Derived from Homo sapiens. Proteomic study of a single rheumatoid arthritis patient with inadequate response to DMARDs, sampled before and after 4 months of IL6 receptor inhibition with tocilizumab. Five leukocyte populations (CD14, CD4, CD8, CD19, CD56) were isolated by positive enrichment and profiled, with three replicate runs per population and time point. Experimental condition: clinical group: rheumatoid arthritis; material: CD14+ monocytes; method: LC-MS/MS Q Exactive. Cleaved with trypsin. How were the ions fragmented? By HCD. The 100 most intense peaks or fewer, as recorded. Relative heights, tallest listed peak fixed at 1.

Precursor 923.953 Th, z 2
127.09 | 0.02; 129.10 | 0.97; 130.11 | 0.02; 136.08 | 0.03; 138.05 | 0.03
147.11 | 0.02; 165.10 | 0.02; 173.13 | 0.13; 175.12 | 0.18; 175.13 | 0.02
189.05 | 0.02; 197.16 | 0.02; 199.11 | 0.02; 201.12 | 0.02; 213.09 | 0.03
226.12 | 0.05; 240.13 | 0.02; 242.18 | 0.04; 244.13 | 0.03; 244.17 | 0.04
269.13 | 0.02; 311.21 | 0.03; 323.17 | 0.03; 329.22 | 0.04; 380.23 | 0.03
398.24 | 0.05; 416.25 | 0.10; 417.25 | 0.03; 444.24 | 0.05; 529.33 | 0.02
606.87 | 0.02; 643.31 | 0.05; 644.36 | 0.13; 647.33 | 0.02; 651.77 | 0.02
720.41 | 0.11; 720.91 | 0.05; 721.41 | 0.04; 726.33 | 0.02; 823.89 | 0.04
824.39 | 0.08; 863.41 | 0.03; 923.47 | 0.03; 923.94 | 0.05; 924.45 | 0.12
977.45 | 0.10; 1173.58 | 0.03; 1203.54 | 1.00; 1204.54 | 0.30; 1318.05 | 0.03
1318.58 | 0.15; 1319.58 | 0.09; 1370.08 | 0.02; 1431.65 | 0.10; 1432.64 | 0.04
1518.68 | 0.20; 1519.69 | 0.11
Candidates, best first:
1) SLKSLDPENSETELER, confident
Chemical formula: C76H127N21O32
Intensity explained: 60%
Bonds covered: 9 of 15
Source protein: Shootin-1 (SHTN1, A0MZ66)
Protein positions: 464-479
Taxon: Homo sapiens
Neutral mass: 1845.891 Da
Peak labels: 1203.54 y10, 1204.54 y10 M+1, 1518.68 y13, 175.12 y1, 1318.58 y11, 644.36 b6, 173.13 a2, 1519.69 y13 M+1, 416.25 b4, 977.45 y8, 1431.65 y12, 1319.58 y11 M+1, 824.39 y14++ M+1, 398.24 b4-H2O, 444.24 KSLD internal, 329.22 b3, 823.89 y14++, 242.18 LK internal, 311.21 b3-H2O, 863.41 y7, 213.09 DP internal, 201.12 b2, 529.33 b5, 647.33 y5